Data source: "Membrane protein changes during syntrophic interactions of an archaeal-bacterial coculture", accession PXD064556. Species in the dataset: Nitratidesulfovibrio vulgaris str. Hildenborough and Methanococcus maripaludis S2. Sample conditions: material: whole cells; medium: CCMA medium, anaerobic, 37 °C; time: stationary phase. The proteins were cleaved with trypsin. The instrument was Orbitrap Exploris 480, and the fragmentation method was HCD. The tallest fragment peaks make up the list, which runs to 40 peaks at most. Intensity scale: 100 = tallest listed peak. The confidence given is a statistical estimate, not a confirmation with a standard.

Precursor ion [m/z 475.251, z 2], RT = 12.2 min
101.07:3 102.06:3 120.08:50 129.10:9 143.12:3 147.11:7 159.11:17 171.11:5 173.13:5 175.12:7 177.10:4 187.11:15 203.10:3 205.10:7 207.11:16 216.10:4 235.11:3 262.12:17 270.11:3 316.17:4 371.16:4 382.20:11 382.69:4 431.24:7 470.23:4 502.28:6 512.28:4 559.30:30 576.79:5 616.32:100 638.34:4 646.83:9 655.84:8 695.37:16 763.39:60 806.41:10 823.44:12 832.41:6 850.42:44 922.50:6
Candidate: VSFGGAQQR - 99%
Mods: none | Calculated monoisotopic mass: 948.4777 Da | Share of listed intensity explained: 73% | Cleavages seen: 7 of 8 | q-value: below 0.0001 | Protein: Glutamate-1-semialdehyde 2,1-aminomutase (hemL, Q725I1) | Order not shown by the fragments: none
Annotation:
  101.07 imm. Q
  120.08 imm. F
  159.11 a2
  175.12 y1
  177.10 internal FG-CO
  187.11 b2
  205.10 internal FG
  207.11 internal SF-CO
  235.11 internal SF
  316.17 b3-H2O
  382.20 y7(2+)
  431.24 y3
  502.28 y4
  559.30 y5
  616.32 y6
  763.39 y7
  832.41 y8-H2O
  850.42 y8